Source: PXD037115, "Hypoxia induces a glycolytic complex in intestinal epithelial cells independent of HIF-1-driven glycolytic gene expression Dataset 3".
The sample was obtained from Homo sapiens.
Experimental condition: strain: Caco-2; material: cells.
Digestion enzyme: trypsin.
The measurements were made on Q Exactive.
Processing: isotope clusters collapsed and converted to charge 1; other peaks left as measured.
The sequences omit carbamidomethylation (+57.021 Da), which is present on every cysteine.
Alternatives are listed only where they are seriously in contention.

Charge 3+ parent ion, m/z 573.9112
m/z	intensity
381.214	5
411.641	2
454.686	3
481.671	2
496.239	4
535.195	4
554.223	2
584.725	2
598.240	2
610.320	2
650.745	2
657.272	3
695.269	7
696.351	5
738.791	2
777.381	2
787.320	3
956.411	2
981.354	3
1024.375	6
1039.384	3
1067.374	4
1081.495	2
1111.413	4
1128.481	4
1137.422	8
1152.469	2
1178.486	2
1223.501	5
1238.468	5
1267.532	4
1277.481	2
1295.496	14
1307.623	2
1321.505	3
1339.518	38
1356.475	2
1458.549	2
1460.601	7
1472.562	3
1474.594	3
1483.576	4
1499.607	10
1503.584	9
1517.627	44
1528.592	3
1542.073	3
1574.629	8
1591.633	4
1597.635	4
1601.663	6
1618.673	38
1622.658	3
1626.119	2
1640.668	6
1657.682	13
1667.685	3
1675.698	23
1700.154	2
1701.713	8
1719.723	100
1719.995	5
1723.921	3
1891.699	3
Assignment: TTGFGMIYDSLDYAK + a calcium ion in place of two protons (+37.947 Da) (site open)
Chance of being right: 0.90
Also possible: none found
Protein's organism: Homo sapiens
Annotated peaks:
| m/z | ion |
|---|---|
| 381.214 | y3 +YAK |
| 496.239 | y4 +D |
| 696.351 | y6 +SL |
| 657.272 | y11++ |
| 1460.601 | y12 +F |
| 1517.627 | y13 +G |
| 1618.673 | y14 +T |
| 1024.375 | b9 |
| 1111.413 | b10 +S |
| 1339.518 | b12 +LD |
| 1499.607 | y13-H2O |
| 1321.505 | b12-H2O |
| 1719.723 | precursor |